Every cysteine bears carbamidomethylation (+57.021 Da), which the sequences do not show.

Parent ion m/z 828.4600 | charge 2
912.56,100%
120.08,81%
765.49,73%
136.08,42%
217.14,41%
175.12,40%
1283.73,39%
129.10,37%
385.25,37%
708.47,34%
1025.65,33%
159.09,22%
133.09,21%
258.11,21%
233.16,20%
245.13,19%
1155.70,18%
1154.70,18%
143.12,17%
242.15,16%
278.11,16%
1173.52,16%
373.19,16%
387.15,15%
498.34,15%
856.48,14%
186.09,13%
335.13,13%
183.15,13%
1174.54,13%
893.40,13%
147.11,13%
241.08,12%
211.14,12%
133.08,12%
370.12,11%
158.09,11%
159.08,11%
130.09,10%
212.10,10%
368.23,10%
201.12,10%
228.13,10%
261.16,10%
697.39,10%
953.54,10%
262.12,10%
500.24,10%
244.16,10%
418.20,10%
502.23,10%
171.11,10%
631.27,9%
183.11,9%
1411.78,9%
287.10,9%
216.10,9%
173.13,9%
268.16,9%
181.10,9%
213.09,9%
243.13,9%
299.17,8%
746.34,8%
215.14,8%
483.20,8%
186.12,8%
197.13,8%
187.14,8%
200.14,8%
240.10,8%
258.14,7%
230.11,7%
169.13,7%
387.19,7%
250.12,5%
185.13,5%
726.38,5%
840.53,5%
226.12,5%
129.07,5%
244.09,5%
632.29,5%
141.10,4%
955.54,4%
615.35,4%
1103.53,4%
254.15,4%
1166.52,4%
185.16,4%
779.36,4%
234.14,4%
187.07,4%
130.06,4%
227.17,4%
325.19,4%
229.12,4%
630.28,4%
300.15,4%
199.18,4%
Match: MLQEEIFGPILPIR (confidence 99%)
Formula: C77H126N18O20S; Bonds covered: 10 of 13; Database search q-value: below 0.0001; Measured neutral mass: 1654.905 Da
Ion assignments: 175.12 y1; 385.25 y3; 498.34 y4; 708.47 y6; 765.49 y7; 912.56 y8; 1025.65 y9; 1154.70 y10; 1283.73 y11; 1411.78 y12; 245.13 b2; 373.19 b3; 502.23 b4; 631.27 b5; 158.09 y1-NH3; 368.23 y3-NH3; 697.39 y12-H2O²⁺; 217.14 a2; 183.15 internal PI-CO; 199.18 internal IL-CO; 211.14 internal PI; 215.14 internal EI-CO; 227.17 internal IL; 230.11 internal QE-CO; 233.16 internal IF-CO; 240.10 internal QE-H2O; 242.15 internal LQ; 243.13 internal EI; 258.11 internal QE; 261.16 internal IF; 268.16 internal GPI; 500.24 internal LQEE; 120.08 immonium F; 1155.70 y10 M+1

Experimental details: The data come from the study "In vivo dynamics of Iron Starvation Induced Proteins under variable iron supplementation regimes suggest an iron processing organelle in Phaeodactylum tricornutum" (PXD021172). Derived from Phaeodactylum tricornutum. Sample conditions: material: cells. The peptides come from proteins digested with trypsin. The instrument used was Q Exactive Plus.